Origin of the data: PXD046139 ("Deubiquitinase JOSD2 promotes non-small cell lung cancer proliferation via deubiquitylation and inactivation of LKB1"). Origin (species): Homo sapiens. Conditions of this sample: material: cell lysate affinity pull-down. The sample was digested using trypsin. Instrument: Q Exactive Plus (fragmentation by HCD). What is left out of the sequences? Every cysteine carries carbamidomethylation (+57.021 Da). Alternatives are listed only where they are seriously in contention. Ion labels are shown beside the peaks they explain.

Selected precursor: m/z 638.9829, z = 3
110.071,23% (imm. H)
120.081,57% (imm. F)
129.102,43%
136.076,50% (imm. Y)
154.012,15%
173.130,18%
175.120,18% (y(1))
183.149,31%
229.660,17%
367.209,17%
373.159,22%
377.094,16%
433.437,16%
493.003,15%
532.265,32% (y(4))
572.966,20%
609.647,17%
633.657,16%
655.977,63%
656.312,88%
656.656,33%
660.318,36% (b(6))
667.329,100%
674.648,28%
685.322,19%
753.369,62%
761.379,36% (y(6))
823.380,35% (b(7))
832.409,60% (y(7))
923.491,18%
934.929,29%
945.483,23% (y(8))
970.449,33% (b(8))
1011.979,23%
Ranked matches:
  KESSEVYFLATQYHGR (highly likely)
Mods: none
Formula: C86H127N23O27
Precursor mass error: -0.2 ppm
Explained intensity: 36%
Bond coverage: 7 of 15
Species: Homo sapiens
Precursor neutral mass: 1913.927 Da
Stretches of unproven order: K1-V6, T11-Q12, Y13-G15